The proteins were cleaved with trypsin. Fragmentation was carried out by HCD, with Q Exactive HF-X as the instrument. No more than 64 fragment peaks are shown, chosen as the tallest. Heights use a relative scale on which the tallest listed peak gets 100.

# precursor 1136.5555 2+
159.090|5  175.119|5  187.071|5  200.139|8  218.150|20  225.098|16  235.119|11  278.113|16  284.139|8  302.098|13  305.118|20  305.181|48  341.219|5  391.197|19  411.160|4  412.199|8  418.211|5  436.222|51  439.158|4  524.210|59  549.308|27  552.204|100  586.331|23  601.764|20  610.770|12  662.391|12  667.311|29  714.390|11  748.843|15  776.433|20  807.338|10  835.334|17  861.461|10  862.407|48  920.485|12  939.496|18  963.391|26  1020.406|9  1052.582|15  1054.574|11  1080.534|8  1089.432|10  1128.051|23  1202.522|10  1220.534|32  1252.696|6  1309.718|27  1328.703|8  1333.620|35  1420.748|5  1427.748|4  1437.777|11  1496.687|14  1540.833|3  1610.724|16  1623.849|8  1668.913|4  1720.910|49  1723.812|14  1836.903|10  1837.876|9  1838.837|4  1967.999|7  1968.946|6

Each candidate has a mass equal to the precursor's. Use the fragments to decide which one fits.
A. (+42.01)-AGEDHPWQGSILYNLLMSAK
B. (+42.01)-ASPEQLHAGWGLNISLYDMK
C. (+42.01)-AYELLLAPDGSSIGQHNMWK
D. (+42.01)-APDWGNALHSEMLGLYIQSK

It is A, (+42.01)-AGEDHPWQGSILYNLLMSAK.

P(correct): 99%
Labelled peaks:
imm(W)	159.09
int GE	187.07
y2-H2O+	200.14
y2+	218.15
int HP	235.12
int YN	278.11
int PW	284.14
int GED	302.10
y3+	305.18
int NLL	341.22
int LYN	391.20
int PWQ	412.20
y4-H2O+	418.21
y4+	436.22
int GEDH	439.16
a5+	524.21
y5+	549.31
b5+	552.20
b11-H2O++	601.76
b11++	610.77
y6+	662.39
b12++	667.31
b13++	748.84
y7+	776.43
a7+	807.34
b7+	835.33
b15++	862.41
y16-H2O++	920.49
y8+	939.50
b8+	963.39
y9+	1052.58
b10-H2O+	1089.43
prec-NH3++	1128.05
b11-H2O+	1202.52
b11+	1220.53
y11+	1252.70
y12+	1309.72
b12+	1333.62
y13-NH3+	1420.75
y13+	1437.78
b13+	1496.69
b14+	1610.72
y14+	1623.85
y15+	1720.91
b15+	1723.81
b16+	1836.90